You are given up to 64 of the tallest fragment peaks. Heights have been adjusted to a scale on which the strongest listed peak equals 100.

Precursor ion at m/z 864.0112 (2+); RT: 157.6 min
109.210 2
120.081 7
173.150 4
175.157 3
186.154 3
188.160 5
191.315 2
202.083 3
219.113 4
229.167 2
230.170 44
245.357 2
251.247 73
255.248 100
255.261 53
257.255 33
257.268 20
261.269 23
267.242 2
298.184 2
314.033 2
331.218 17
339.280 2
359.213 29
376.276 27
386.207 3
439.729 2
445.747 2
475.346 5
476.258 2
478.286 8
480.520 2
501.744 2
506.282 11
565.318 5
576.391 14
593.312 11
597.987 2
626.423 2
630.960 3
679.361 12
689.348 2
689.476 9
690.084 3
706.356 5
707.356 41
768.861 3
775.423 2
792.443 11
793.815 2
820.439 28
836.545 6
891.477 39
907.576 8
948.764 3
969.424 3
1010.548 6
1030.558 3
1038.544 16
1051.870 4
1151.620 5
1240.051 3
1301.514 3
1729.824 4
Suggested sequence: [TMT6plex]-EFSNLAFLTVK[TMT6plex] 99%
Precursor mass error: +0.4 ppm
Cleavages seen: 10 of 10
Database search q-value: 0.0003
Residues the ladder does not order: none
Ion assignments:
230.17 intact tag
707.36 b4
891.48 b6
359.21 b1
820.44 b5
376.28 y1
331.22 a1
1038.54 b7
576.39 y3
679.36 a4
506.28 b2
792.44 a5
593.31 b3
689.48 y4
907.58 y6
478.29 a2
120.08 imm(F)
1010.55 a7
836.55 y5
475.35 y2
565.32 a3
1151.62 b8
689.35 b4-H2O

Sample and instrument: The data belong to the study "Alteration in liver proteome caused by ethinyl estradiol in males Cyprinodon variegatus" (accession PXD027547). The sample was obtained from Cyprinodon variegatus. Experimental condition: run type: fraction series; material: liver; sex: male; TMT mix: 5 ethinyl estradiol 100 ng/L pools and 5 solvent control (DMSO) pools; time: 7 days exposure. Enzyme: trypsin. The instrument used was LTQ Orbitrap Elite.